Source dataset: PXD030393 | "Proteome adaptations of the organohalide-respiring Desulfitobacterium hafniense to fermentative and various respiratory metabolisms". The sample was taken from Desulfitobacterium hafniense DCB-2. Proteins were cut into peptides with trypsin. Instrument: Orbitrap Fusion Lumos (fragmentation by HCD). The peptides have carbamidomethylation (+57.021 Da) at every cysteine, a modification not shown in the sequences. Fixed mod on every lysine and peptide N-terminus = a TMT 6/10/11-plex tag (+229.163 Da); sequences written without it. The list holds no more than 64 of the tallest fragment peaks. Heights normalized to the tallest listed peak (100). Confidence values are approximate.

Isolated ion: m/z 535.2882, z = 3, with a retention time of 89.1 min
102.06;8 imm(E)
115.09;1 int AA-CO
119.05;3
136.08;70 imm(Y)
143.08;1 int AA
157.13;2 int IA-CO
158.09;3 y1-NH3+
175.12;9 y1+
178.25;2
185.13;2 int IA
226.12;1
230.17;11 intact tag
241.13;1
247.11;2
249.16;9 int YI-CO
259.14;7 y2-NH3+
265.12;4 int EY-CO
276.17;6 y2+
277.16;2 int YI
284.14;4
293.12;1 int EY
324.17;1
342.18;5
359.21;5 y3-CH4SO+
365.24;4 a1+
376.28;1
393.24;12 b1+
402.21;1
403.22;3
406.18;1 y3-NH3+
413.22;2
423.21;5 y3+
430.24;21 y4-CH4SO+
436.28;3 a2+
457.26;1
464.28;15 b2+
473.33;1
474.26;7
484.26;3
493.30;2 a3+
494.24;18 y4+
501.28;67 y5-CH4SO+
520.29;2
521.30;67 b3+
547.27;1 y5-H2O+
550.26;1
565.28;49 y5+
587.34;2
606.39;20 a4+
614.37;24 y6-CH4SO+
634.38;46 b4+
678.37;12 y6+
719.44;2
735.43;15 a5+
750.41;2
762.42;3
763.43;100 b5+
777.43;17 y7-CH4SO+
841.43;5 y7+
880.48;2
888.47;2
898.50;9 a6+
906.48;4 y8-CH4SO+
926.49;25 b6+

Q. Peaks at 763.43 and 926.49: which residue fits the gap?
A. The gap comes to 163.06. The residue that fits is tyrosine (Y), residue mass 163.06.

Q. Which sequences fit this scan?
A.
  YAGIEYIAAM(ox)TR 0.99

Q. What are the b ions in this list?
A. b1, b2, b3, b4, b5 and b6.